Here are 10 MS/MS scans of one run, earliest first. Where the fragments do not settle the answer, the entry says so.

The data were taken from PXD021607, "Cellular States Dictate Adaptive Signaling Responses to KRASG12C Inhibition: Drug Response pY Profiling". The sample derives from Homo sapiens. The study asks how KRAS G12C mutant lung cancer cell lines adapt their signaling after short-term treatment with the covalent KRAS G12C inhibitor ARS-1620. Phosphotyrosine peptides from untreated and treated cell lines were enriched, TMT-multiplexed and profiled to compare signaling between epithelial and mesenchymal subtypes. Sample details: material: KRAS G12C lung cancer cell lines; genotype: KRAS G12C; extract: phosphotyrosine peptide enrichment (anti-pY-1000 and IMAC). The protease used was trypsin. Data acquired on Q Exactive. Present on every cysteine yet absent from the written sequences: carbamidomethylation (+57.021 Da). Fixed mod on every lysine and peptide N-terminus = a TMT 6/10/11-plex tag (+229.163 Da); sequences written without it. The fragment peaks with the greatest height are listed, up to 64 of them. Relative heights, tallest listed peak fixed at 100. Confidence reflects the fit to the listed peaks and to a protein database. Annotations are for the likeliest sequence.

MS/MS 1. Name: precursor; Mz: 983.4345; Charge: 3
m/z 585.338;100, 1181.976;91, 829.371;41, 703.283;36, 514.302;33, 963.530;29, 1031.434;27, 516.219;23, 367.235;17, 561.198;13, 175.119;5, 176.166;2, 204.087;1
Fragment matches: b3+ = 585.338, y6+ = 829.371, y11++ = 703.283, b2+ = 514.302, b7-H2O+ = 963.530, y8+ = 1031.434, y8++ = 516.219, b1+ = 367.235, int(PCSTD) = 561.198, y1+ = 175.119
Assignment: HFAPPTTPCSTDVCDSDY(ph)APSRR selected as M+2 (prob. 85%); none of these (prob. 15%)
Observed mass: 2947.282 Da (M+2 peak)

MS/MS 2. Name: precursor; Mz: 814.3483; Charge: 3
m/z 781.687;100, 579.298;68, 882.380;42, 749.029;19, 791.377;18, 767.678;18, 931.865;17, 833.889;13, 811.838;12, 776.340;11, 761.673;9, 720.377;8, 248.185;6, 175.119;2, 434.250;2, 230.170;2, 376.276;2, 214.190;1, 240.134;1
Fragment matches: b3+ = 579.298, y13-H3PO4++ = 882.380, b5+ = 791.377, b11-H3PO4++ = 811.838, y11-H3PO4++ = 776.340, y5+ = 720.377, y1+ = 175.119, intact tag = 230.170
Assignment: AYDPDY(ph)ERAYS(ph)PEYRR selected as M+1 (prob. 50%); AYDPDYERAY(ph)S(ph)PEYRR selected as M+1 (prob. 30%); none of these (prob. 20%)
The fragments leave the site open.
Observed mass: 2440.023 Da (M+1 peak)

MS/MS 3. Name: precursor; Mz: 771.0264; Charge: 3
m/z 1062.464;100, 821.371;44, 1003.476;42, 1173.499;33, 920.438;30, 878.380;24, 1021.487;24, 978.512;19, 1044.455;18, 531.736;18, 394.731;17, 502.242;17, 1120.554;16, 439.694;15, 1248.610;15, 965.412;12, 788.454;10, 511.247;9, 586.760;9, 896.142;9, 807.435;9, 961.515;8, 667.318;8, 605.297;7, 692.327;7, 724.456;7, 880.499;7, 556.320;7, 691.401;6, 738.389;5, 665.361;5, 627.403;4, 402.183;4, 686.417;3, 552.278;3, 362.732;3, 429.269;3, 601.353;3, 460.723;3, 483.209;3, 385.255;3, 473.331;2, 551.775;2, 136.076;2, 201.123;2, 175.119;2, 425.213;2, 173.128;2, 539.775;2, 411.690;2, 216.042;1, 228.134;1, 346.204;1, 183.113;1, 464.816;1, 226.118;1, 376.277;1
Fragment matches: y8+ = 1062.464, b5+ = 821.371, b7-H2O+ = 1003.476, y9-NH3+ = 1173.499, b6+ = 920.438, y6+ = 878.380, b7+ = 1021.487, y8-H2O+ = 1044.455, y8++ = 531.736, b8+ = 1120.554, y6++ = 439.694, b9+ = 1248.610, y7+ = 965.412, y9-H2O++ = 586.760, b3+ = 605.297, b4+ = 692.327, y7++ = 483.209, Imm-Y = 136.076, int(VT) = 201.123, y1+ = 175.119, y3+ = 425.213, int(VT-CO) = 173.128, Imm-Y(ph) = 216.042, int(VQ) = 228.134, int(VT-H2O) = 183.113, int(QP) = 226.118
Assignment: CTNSEVTVQPSPY(ph)LSYR selected as M+1 (prob. 85%); CTNSEVTVQPSPYLSY(ph)R selected as M+1 (prob. 5%)
The fragments leave the site open.
Observed mass: 2310.057 Da (M+1 peak)

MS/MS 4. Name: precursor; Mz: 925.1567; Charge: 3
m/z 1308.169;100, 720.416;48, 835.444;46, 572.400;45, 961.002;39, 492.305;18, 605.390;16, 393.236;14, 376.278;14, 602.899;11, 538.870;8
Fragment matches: b4+ = 720.416, b5+ = 835.444, y3+ = 572.400, y13-NH3++ = 961.002, b2+ = 492.305, b3+ = 605.390, b1+ = 393.236, y1+ = 376.278, y7++ = 602.899, y5++ = 538.870
Assignment: YVLDDQY(ph)TSSSGAKFPVK selected as M+1 (prob. 35%); YVLDDQYTSSS(ph)GAKFPVK selected as M+1 (prob. 15%); YVLDDQYTS(ph)SSGAKFPVK selected as M+1 (prob. 15%); YVLDDQYTSS(ph)SGAKFPVK selected as M+1 (prob. 15%); none of these (prob. 20%)
The fragments leave the site open.
Observed mass: 2772.448 Da (M+1 peak)

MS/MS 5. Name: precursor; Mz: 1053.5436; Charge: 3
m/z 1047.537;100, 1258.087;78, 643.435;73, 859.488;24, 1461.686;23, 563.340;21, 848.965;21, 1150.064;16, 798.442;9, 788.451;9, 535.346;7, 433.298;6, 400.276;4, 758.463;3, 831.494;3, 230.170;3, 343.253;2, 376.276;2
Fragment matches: precursor-NH3+++ = 1047.537, b20++ = 1258.087, y4+ = 643.435, b6+ = 859.488, y10+ = 1461.686, b3+ = 563.340, b14++ = 848.965, y18++ = 1150.064, b13++ = 798.442, b5+ = 788.451, a3+ = 535.346, y2+ = 433.298, b2+ = 400.276, y5+ = 758.463, a6+ = 831.494, intact tag = 230.170, b1+ = 343.253, y1+ = 376.276
Assignment: LGYPQAPPSGLERTPYEAY(ph)DPIGK selected as M+1 (prob. 55%); LGYPQAPPSGLERTPY(ph)EAYDPIGK selected as M+1 (prob. 35%)
The fragments leave the site open.
Observed mass: 3157.609 Da (M+1 peak)

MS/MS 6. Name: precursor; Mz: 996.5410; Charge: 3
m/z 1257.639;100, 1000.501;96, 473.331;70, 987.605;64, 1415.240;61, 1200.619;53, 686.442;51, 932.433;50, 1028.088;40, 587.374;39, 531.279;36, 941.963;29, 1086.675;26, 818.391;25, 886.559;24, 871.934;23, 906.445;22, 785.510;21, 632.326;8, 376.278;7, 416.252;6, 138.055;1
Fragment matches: b18++ = 1257.639, b13++ = 1000.501, y2+ = 473.331, y7+ = 987.605, b17++ = 1200.619, y4+ = 686.442, b6+ = 932.433, y14++ = 1028.088, y3+ = 587.374, b2+ = 531.279, b12-H2O++ = 941.963, y8+ = 1086.675, b5+ = 818.391, y6+ = 886.559, b10++ = 871.934, b11-H2O++ = 906.445, y5+ = 785.510, b3+ = 632.326, y1+ = 376.278, b1+ = 416.252
Assignment: WDTGENPIY(ph)KSAVTTVVNPK selected as M+1 (prob. 99%)
Observed mass: 2986.601 Da (M+1 peak)

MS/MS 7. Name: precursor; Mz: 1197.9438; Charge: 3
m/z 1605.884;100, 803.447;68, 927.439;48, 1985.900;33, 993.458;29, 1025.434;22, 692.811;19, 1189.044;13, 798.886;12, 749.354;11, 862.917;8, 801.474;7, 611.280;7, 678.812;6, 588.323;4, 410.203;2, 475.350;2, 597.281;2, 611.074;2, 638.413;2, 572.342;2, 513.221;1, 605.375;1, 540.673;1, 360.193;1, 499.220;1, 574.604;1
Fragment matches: y12+ = 1605.884, y12++ = 803.447, b14++ = 927.439, b7+ = 1025.434, b10++ = 692.811, b19-NH3++ = 1189.044, b12++ = 798.886, b11++ = 749.354, b13++ = 862.917, y4+ = 801.474, b9++ = 611.280, b4+ = 588.323, int(PPQS) = 410.203, y2+ = 475.350, y3+ = 638.413, int(PVYIV) = 572.342, b7++ = 513.221, int(PVY) = 360.193
Assignment: VSGDY(ph)GHPVYIVQEMPPQSPANIYYKV selected as M+2 (prob. 90%)
Observed mass: 3590.810 Da (M+2 peak)

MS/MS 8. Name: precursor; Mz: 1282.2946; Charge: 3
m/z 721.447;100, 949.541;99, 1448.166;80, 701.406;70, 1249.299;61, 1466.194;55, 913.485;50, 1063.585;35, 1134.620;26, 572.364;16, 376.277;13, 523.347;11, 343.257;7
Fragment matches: y4+ = 721.447, y6+ = 949.541, b24++ = 1448.166, b5+ = 701.406, precursor-H3PO4+++ = 1249.299, y23++ = 1466.194, b7+ = 913.485, y7+ = 1063.585, y8+ = 1134.620, b4+ = 572.364, y1+ = 376.277, y2+ = 523.347, b1+ = 343.257
Assignment: IGTAEPDY(ph)GALYEGRN(deam)PGFYVEANPMPTFK selected as M+1 (prob. 35%); IGTAEPDYGALYEGRNPGFY(ph)VEANPMPTFK selected as M+2 (prob. 15%); IGTAEPDY(ph)GALYEGRNPGFYVEANPMPTFK selected as M+2 (prob. 15%); IGTAEPDYGALY(ph)EGRNPGFYVEANPMPTFK selected as M+2 (prob. 15%)
Observed mass: 3843.862 Da (M+1 peak)

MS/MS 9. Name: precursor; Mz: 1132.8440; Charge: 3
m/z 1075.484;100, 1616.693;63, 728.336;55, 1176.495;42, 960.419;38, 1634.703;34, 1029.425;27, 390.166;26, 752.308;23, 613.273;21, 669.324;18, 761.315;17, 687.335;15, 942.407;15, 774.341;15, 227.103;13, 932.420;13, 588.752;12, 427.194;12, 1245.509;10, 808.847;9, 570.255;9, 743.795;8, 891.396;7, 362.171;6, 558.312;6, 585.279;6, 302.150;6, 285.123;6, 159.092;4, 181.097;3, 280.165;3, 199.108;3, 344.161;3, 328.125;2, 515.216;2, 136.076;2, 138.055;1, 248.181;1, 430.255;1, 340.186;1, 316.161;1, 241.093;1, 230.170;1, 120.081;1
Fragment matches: y10+ = 1075.484, b12-H2O+ = 1616.693, y7+ = 728.336, b7+ = 1176.495, y9-H2O+ = 960.419, b12+ = 1634.703, b6+ = 1029.425, int(PEY) = 390.166, y6-H2O+ = 613.273, int(PEYPTV) = 687.335, int(PE) = 227.103, int(PGSGQ) = 427.194, b8-H2O+ = 1245.509, y8+ = 891.396, int(YPT) = 362.171, b3+ = 558.312, y2+ = 302.150, Imm-W = 159.092, int(PT-H2O) = 181.097, int(PT) = 199.108, int(YPT-H2O) = 344.161, Imm-Y = 136.076, b2+ = 430.255, int(LPE) = 340.186, intact tag = 230.170, Imm-F = 120.081
Assignment: EAQY(ph)NNFSGNSLPEYPTVPSYPGSGQWP selected as M+1 (prob. 90%)
Observed mass: 3395.510 Da (M+1 peak)

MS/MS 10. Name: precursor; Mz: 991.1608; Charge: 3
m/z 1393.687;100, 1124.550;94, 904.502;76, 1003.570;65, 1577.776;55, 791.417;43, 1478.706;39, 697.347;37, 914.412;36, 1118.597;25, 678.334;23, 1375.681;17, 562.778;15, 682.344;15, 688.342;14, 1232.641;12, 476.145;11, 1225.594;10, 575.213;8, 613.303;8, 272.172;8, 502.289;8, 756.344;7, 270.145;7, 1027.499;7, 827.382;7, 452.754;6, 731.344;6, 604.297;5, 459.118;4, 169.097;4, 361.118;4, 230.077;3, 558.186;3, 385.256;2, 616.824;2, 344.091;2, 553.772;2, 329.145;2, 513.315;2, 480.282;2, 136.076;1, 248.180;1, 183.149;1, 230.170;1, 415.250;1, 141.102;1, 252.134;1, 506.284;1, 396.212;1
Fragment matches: y12+ = 1393.687, y9+ = 1124.550, b6+ = 904.502, b7+ = 1003.570, b12+ = 1577.776, b5+ = 791.417, b11+ = 1478.706, y12++ = 697.347, y7+ = 914.412, b8+ = 1118.597, b4+ = 678.334, y12-H2O+ = 1375.681, y9++ = 562.778, y12-H2O++ = 688.342, b9+ = 1232.641, int(DNMD) = 476.145, y10+ = 1225.594, y10++ = 613.303, y2+ = 272.172, y5+ = 756.344, int(PAT) = 270.145, y8+ = 1027.499, y6+ = 827.382, y10-H2O++ = 604.297, int(PA) = 169.097, int(DNM) = 361.118, int(DN) = 230.077, y3+ = 385.256, y9-H2O++ = 553.772, int(VDN) = 329.145, y4+ = 513.315, int(PATPL) = 480.282, Imm-Y = 136.076, intact tag = 230.170, int(PA-CO) = 141.102, int(PAT-H2O) = 252.134, b2+ = 506.284
Assignment: EFGDLLVDNMDVPATPLSAY(ph)QIPR selected as M+1 (prob. 99%)
Observed mass: 2970.461 Da (M+1 peak)